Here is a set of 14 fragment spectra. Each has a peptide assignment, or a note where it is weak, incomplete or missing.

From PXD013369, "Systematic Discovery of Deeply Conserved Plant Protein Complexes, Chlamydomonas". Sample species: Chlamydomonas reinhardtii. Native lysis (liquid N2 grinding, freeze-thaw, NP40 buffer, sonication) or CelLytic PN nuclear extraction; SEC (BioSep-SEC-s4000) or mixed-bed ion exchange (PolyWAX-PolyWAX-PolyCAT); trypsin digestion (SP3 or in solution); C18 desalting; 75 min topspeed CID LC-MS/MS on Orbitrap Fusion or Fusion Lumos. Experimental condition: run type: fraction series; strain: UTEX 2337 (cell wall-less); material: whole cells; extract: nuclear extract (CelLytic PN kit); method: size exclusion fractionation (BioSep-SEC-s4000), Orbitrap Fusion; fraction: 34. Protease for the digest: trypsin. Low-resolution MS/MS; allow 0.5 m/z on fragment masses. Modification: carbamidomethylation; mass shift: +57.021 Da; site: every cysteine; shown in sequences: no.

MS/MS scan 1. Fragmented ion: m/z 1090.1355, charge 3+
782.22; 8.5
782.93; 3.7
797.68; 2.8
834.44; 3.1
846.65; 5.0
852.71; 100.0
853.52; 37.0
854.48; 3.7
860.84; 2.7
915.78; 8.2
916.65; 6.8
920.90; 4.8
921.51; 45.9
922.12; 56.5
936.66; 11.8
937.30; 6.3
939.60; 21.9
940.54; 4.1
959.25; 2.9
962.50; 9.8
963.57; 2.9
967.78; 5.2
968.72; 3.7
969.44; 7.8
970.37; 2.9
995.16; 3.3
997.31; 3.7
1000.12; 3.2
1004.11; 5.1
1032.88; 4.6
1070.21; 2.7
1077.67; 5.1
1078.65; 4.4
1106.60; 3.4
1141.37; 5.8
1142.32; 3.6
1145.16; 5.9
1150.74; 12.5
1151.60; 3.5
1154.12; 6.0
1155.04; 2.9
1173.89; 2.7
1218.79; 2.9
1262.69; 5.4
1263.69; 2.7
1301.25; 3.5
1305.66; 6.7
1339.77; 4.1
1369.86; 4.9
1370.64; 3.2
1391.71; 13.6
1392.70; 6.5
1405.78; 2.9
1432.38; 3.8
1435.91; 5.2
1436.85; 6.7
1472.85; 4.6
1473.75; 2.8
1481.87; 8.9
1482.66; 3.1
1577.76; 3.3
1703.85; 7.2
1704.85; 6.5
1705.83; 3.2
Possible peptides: {"ATVSGDHWDHGLN[Deamidated]GENWEGKDGAGNAWVCK": 0.90, "ATVSGDHWDHGLNGEN[Deamidated]WEGKDGAGNAWVCK": 0.05}
Calculated mass: 3267.4064 Da
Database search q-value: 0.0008
Precursor neutral mass: 3267.385 Da
Fragment annotation for the first candidate:
939.60,y17^2 or b17^2
1391.71,y13
1150.74,y21^2
962.50,y9
1481.87,b28^2
969.44,b9
1392.70,y13 13C
1154.12,b21^2
1262.69,y12
1004.11,b18^2
1077.67,y10
1078.65,y10 13C
1301.25,y23^2
1106.60,b10
834.44,y7
963.57,y9 13C
970.37,b9 13C
1263.69,y12 13C

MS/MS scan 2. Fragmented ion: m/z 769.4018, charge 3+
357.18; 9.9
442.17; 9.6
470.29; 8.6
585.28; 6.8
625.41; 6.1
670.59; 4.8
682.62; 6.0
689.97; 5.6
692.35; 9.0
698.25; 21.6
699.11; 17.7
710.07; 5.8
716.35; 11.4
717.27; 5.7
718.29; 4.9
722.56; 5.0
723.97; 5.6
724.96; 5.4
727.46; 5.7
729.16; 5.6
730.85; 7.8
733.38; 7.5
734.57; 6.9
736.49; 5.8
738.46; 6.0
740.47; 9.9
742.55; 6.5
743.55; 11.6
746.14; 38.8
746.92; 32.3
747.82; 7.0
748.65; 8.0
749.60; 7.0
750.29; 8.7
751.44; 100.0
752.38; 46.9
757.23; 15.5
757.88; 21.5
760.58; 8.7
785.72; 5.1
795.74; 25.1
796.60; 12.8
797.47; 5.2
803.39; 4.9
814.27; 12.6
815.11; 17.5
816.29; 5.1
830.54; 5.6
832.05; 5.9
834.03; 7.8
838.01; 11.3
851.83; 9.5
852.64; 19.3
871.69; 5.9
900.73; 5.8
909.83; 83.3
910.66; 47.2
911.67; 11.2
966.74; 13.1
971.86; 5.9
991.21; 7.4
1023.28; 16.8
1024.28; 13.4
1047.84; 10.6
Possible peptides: {"EMNIDLVIEGTGVFIDKVGAGK isolated at M+1": 0.60}
Precursor neutral mass: 2305.184 Da (M+1 peak)
Fragment annotation:
909.83,y18^2
746.14,y15^2
795.74,y16^2
698.25,b6-18
1023.28,y20^2
716.35,b6
357.18,b3-18
851.83,y17^2
470.29,b4-18
585.28,b5-18
717.27,b6 13C

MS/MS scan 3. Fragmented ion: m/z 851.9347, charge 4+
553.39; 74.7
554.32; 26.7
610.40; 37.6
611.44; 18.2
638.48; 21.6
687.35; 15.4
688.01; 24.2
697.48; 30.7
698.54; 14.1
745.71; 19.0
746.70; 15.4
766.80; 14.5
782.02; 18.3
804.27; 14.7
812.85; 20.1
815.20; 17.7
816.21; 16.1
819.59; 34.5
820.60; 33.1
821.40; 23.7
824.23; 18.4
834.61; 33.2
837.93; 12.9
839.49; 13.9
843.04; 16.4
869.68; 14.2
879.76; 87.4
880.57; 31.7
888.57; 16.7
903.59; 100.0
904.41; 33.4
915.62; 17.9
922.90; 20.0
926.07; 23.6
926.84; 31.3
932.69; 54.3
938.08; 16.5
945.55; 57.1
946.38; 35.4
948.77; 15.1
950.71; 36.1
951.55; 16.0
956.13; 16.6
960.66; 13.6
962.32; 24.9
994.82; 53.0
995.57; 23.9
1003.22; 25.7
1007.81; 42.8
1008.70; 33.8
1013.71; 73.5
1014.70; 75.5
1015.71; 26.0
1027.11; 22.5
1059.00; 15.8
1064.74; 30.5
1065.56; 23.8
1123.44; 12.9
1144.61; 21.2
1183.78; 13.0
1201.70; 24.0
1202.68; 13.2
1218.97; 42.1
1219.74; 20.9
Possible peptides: {"VLLAAAVAQHDPDVDN[Deamidated]GAAAAATHGVEAASGPAPLR": 0.65, "VLLAAAVAQHDPDVDNGAAAAATHGVEAASGPAPLR isolated at M+1": 0.20}
Precursor neutral mass: 3403.710 Da
Fragment annotation for the first candidate:
903.59,b29^3
553.39,y5
945.55,y21^2
932.69,b30^3
1007.81,b33^3
1218.97,b26^2
610.40,y6
697.48,y7
554.32,y5 13C
1003.22,y22^2
638.48,b7
824.23,y18^2
611.44,y6 13C
915.62,b19^2
698.54,y7 13C
839.49,y9

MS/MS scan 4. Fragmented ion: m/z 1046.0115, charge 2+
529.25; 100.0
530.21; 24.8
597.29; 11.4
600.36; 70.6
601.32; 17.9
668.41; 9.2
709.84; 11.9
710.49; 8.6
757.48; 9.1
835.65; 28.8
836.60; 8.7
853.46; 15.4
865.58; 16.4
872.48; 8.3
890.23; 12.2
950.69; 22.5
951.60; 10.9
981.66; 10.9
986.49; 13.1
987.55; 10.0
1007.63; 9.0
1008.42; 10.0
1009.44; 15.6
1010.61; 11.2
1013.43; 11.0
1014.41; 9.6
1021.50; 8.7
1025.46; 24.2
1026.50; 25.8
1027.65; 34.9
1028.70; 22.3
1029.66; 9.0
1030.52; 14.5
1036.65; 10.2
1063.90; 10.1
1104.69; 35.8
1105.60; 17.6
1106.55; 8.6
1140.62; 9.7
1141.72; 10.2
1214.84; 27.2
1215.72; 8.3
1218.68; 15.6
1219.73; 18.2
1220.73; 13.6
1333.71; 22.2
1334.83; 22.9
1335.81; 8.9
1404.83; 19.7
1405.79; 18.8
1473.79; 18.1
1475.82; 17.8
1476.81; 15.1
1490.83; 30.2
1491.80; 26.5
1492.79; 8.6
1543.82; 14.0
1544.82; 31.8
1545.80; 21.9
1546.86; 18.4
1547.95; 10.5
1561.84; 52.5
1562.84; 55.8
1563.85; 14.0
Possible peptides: {"ATASAAAAAADNGPPPGVAPEGAR isolated at M+1": 0.90}
Calculated mass: 2089.0188 Da
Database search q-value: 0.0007
Precursor neutral mass: 2090.008 Da (M+1 peak)
Fragment annotation:
529.25,y5
600.36,y6
1562.84,b19 13C
1561.84,b19
1104.69,y12
1544.82,b19-17
1490.83,b18
1491.80,b18 13C
1026.50,b13-17
530.21,y5 13C
1334.83,b16
950.69,y10
1333.71,y14
1545.80,b19-17 13C
1404.83,y15
1405.79,y15 13C
1546.86,y17
1219.73,b15-18
1473.79,b18-17
601.32,y6 13C
1475.82,y16
1105.60,y12 13C
1218.68,y13
853.46,y9
1476.81,y16 13C
1543.82,b19-18
1220.73,b15-18 13C
986.49,b12
951.60,y10 13C
1547.95,y17 13C
1036.65,p-18^2
987.55,b12 13C
1140.62,b14
668.41,b9-18
757.48,b10
1335.81,b16 13C
872.48,b11

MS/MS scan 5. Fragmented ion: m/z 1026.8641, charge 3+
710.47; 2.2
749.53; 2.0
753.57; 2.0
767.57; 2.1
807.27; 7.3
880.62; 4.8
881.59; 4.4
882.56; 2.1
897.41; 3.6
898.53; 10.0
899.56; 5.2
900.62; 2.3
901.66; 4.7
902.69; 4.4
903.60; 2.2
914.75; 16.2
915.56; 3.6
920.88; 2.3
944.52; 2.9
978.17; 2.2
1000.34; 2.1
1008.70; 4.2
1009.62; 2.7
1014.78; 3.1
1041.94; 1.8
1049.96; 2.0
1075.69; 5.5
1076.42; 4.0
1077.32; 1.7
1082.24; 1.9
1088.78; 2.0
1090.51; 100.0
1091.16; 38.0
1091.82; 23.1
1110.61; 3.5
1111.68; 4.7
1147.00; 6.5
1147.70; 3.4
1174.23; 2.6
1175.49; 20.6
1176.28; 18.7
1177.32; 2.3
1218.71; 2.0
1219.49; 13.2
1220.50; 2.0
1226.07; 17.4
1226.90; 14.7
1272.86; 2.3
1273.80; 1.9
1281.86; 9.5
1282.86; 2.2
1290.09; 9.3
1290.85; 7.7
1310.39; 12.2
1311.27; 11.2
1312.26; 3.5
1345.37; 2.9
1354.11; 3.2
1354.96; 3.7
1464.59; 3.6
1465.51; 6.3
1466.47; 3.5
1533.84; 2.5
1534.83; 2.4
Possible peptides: {"EVAAQQTGLPPAN[Deamidated]LWQVDKELGGWAAAQK isolated at M+1": 0.75, "EVAAQQTGLPPANLWQ[Deamidated]VDKELGGWAAAQK isolated at M+1": 0.10, "EVAAQQTGLPPANLWQVDKELGGWAAAQK isolated at M+2": 0.05}
Precursor neutral mass: 3077.570 Da (M+1 peak)
Fragment annotation for the first candidate:
1090.51,y20^2
1175.49,y22^2
1226.07,y23^2
898.53,b9
1290.09,y24^2
899.56,b9 13C
1174.23,b22^2

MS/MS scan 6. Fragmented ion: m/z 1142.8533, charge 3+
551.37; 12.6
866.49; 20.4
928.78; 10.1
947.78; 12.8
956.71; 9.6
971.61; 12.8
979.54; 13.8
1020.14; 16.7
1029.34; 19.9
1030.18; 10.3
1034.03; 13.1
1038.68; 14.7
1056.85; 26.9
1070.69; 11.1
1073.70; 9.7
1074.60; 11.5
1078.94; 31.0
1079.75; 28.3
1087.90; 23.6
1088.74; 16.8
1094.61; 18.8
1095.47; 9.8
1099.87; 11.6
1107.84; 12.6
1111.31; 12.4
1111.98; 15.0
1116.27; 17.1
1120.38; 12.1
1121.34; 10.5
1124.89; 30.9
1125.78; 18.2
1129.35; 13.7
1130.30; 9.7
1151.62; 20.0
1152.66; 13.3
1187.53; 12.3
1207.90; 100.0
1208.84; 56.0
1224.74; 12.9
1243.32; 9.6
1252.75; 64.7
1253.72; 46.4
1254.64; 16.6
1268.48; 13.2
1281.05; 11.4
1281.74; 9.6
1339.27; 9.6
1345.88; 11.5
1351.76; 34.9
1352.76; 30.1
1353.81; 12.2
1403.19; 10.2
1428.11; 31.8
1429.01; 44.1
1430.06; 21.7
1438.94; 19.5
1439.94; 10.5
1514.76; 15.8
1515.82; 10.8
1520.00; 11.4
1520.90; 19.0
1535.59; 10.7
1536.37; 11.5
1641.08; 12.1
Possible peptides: {"ELN[Deamidated]PDIKDFDASCFTGTYVTGDIDEAYLQK": 0.40}
Precursor neutral mass: 3425.538 Da
Fragment annotation:
1252.75,y11
1253.72,y11 13C
1429.01,y25^2
1351.76,y12
1352.76,y12 13C
866.49,y7
1151.62,y10
1438.94,b26^2
1094.61,y9
1514.76,y13
1038.68,b18^2
979.54,y8
1152.66,y10 13C
1224.74,b22^2
551.37,y4
1120.38,y20^2
1281.05,b23^2
1515.82,y13 13C
1535.59,y27^2
1403.19,b25^2
1095.47,y9 13C
1073.70,b9

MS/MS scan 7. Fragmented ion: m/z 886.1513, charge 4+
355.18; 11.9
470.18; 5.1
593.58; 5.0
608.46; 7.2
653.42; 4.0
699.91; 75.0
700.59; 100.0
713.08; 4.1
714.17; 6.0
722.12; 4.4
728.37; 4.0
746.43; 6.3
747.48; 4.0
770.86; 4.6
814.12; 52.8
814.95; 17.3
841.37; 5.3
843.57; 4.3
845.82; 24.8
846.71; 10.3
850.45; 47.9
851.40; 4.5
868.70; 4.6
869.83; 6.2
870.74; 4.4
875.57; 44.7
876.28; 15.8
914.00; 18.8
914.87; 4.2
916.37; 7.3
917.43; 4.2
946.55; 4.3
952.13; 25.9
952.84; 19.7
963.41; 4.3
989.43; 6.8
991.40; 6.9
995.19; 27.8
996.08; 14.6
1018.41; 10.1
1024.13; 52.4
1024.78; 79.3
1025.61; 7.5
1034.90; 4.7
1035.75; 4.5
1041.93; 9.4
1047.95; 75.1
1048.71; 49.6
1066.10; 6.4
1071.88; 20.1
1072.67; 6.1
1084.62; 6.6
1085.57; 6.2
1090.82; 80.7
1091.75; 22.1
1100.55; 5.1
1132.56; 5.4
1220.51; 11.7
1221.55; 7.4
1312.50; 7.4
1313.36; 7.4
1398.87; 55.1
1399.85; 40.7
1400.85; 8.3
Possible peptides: {"AAQGAASEDDPSPCNSGPSCHSGIPNKVEFPAGVK isolated at M+3": 0.85}
Calculated mass: 3537.5889 Da
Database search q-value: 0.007
Precursor neutral mass: 3540.576 Da (M+3 peak)
Fragment annotation:
1047.95,y30^3
814.12,y23^3
1024.13,y29^3
875.57,y25^3
995.19,y28^3 or b11-18
952.13,y27^3
914.00,y17^2
1220.51,y23^2
916.37,b10
470.18,b6
1100.55,b12
593.58,y11^2
917.43,b10 13C

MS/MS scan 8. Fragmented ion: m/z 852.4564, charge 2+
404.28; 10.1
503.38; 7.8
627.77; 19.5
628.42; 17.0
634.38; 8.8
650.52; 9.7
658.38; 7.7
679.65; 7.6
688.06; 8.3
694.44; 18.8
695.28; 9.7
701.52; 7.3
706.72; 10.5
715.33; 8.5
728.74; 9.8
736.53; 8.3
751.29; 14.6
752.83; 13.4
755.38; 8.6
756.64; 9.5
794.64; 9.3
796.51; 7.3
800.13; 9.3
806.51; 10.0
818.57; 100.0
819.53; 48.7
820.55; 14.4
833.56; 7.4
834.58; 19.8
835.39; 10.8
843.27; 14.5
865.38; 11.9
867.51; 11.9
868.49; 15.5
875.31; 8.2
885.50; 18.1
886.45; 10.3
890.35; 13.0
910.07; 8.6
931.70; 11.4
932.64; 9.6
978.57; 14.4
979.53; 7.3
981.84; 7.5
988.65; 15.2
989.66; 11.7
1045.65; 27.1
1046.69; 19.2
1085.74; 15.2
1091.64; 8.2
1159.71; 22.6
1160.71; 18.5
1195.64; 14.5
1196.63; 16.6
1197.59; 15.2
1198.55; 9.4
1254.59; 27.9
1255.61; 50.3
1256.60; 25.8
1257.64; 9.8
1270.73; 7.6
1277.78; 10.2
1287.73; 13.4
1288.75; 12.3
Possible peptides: {"TTAAAQNGGLPAFVTGVK isolated at M+1": 0.99}
Calculated mass: 1701.9050 Da
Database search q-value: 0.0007
Precursor neutral mass: 1702.898 Da (M+1 peak)
Fragment annotation:
818.57,y8
819.53,y8 13C
1045.65,y11
1159.71,y12
1046.69,y11 13C
1160.71,y12 13C
885.50,b10
868.49,b10-17
988.65,y10
843.27,p-18^2
1287.73,y13
1288.75,y13 13C
867.51,b10-18
989.66,y10 13C
931.70,y9
886.45,b10 13C
404.28,y4
650.52,y6
755.38,b9-17
715.33,b8
503.38,y5
658.38,b7
1270.73,y13-17

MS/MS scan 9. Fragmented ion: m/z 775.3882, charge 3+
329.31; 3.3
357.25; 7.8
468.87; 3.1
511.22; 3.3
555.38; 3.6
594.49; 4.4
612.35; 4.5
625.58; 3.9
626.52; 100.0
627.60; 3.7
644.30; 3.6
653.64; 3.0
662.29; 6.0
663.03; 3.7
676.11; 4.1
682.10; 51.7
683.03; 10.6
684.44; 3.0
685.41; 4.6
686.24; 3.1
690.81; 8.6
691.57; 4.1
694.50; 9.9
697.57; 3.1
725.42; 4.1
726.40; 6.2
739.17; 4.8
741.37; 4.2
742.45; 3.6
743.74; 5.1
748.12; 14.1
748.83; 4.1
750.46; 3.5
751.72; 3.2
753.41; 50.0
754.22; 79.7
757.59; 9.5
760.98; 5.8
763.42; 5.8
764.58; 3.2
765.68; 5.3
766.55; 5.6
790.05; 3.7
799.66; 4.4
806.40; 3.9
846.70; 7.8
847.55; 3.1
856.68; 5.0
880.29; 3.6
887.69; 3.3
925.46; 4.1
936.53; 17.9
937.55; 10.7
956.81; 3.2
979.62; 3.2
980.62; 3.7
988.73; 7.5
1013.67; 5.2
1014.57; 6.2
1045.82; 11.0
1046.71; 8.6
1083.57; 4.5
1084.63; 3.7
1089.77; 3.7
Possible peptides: {"RTVPTKLEEGEM[Oxidation]PLNTYSNK isolated at M+1": 0.99}
Calculated mass: 2322.1526 Da
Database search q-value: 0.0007
Precursor neutral mass: 2323.143 Da (M+1 peak)
Fragment annotation:
626.52,y11-18^2
936.53,y8
937.55,y8 13C
694.50,b12^2
690.81,y12-18^2
357.25,b3
726.40,y6
1083.57,y9
612.35,y5
925.46,b8
1084.63,y9 13C
555.38,b5
329.31,a3
511.22,y4

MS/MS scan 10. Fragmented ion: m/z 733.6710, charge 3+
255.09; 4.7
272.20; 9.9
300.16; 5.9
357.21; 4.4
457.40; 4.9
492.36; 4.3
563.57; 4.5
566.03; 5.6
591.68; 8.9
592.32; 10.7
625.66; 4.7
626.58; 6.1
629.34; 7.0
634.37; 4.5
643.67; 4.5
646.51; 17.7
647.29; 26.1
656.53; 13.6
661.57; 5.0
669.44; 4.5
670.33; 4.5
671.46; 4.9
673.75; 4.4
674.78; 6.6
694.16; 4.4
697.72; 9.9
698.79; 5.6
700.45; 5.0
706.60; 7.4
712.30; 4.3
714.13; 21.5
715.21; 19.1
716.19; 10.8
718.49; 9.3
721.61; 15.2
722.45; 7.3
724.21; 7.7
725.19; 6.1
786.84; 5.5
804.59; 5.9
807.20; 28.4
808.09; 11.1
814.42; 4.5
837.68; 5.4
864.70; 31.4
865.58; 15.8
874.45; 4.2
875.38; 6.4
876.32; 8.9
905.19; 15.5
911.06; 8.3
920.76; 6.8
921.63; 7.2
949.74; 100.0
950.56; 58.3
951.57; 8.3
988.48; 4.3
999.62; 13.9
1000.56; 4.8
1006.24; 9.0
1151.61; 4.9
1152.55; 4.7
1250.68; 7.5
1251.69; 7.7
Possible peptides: {"WLGLDWDEGPDVGGAHGPYR isolated at M+2": 0.99}
Calculated mass: 2196.0025 Da
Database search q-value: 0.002
Precursor neutral mass: 2197.991 Da (M+2 peak)
Fragment annotation:
949.74,y18^2
864.70,y16^2
807.20,y15^2
647.29,y13-18^2
714.13,y14^2
656.53,y13^2
272.20,a2
1006.24,y19^2
591.68,y12^2
629.34,y5
300.16,b2
700.45,y6
457.40,y9^2
1151.61,b10-18
814.42,y8
563.57,y11^2
357.21,b3
492.36,y4

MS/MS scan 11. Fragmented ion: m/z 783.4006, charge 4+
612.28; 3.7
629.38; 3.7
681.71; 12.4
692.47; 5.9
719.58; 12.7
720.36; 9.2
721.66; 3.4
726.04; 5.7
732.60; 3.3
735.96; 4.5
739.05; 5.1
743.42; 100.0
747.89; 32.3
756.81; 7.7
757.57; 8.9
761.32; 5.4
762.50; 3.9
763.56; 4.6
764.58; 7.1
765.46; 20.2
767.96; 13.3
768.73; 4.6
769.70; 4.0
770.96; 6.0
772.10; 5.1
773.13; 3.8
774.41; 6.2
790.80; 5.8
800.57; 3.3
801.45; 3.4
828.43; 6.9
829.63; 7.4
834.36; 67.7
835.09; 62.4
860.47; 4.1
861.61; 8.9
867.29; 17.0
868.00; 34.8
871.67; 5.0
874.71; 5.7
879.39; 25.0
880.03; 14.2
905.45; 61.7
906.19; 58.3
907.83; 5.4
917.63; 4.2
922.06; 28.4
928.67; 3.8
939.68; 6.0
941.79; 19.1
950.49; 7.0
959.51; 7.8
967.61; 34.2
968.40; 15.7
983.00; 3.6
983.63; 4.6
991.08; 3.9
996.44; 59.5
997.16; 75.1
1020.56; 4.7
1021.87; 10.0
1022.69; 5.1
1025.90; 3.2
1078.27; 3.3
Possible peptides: {"AASWNVMTLIWDSTYLRFLANGKEVSR isolated at M+2": 0.25, "AASWNVMTLIWDSTYLRFLAN[Deamidated]GKEVSR isolated at M+1": 0.05}
Precursor neutral mass: 3129.573 Da (M+2 peak)
Fragment annotation for the first candidate:
834.36,y21^3
905.45,y23^3
967.61,y24^3
867.29,y22^3
767.96,y13-18^2
681.71,y17^3
1021.87,y17^2
860.47,y8
629.38,b6

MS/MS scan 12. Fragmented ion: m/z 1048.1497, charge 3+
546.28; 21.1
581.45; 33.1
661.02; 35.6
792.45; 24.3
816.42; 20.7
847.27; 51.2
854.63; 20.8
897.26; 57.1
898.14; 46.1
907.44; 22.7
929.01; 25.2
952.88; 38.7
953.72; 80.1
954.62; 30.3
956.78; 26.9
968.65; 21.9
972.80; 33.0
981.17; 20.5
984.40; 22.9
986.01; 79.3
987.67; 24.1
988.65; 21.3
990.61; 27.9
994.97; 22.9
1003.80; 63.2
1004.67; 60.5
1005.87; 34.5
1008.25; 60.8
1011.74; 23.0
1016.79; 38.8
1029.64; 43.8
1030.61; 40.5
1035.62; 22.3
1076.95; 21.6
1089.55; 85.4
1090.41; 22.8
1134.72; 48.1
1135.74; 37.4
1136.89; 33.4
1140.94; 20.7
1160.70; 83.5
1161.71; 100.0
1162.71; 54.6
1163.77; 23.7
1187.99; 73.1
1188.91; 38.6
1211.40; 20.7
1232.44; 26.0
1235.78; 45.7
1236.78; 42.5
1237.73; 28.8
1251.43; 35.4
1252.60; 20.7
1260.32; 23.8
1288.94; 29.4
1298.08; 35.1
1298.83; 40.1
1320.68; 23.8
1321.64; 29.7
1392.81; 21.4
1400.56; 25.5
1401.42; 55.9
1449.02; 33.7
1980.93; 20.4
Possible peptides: {"VVAAPQGPPGLFTPDDWACPSCGNVNWAR isolated at M+3": 0.75, "VVAAPQ[Deamidated]GPPGLFTPDDWACPSCGNVNWAR isolated at M+2": 0.10, "VVAAPQGPPGLFTPDDWACPSCGN[Deamidated]VNWAR isolated at M+2": 0.05}
Precursor neutral mass: 3141.427 Da (M+3 peak)
Fragment annotation for the first candidate:
1160.70,y10
1003.80,y17^2
847.27,y14^2
1134.72,b12
1235.78,b13
1236.78,b13 13C
952.88,y16^2
1135.74,b12 13C
661.02,y11^2
1298.08,b25^2
1288.94,b25-18^2
990.61,b19^2
1400.56,y25^2
987.67,b11
1320.68,y11
1076.95,y18^2
546.28,y4
816.42,y7

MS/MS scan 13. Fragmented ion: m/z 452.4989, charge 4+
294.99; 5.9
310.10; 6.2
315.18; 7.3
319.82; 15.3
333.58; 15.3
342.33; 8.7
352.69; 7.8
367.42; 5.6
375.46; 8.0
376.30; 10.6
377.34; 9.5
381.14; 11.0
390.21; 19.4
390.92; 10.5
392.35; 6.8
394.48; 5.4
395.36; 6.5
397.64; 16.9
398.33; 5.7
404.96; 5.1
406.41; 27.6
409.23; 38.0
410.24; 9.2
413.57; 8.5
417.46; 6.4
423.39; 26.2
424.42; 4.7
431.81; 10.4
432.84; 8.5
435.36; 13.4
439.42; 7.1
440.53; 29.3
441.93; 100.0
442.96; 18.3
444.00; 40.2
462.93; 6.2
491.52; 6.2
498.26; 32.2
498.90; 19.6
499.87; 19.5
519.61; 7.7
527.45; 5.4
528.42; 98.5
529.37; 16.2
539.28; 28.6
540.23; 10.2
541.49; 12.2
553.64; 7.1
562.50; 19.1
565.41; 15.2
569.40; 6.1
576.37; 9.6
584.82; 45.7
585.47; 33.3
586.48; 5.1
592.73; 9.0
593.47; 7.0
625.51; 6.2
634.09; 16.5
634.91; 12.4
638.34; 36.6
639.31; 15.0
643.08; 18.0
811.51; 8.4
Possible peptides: {"ALRDINQIMQTLPHR isolated at M+1": 0.99}
Calculated mass: 1804.9730 Da
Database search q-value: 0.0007
Precursor neutral mass: 1805.966 Da (M+1 peak)
Fragment annotation:
441.93,y7^2
528.42,b9^2
409.23,y3
498.26,y8^2
406.41,b7^2
562.50,y9^2
643.08,b11^2
410.24,y3 13C
342.33,b6^2
811.51,b7 or y13^2
462.93,b8^2
569.40,b5

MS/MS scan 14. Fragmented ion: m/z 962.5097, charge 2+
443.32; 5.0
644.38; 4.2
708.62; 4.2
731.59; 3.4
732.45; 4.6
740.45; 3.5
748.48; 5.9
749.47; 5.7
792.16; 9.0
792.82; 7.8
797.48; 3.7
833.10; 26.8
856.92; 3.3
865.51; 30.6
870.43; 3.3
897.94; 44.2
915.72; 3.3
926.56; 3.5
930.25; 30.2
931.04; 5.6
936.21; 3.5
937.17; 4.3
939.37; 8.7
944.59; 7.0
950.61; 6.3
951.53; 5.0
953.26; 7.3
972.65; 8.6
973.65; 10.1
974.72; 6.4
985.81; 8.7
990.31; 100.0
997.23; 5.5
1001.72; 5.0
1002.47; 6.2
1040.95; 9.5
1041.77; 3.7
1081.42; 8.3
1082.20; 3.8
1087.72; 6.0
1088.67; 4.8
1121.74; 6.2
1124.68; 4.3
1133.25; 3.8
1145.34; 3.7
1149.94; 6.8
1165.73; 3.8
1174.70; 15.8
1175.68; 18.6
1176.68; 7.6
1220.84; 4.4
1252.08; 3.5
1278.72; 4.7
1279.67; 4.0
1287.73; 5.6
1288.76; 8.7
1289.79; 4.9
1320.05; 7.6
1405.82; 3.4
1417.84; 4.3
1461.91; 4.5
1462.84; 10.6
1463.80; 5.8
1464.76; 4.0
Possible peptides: {"KYTLEISDGGTINAQALK isolated at M+2": 0.99}
Calculated mass: 1921.0157 Da
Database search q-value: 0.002
Precursor neutral mass: 1923.005 Da (M+2 peak)
Fragment annotation:
897.94,y17^2
1174.70,y12
972.65,y10
950.61,b8
1087.72,y11
748.48,b6
1287.73,y13
1088.67,y11 13C
1278.72,b12
1279.67,b12 13C
1165.73,b11
740.45,y7-17
731.59,b6-17
915.72,y9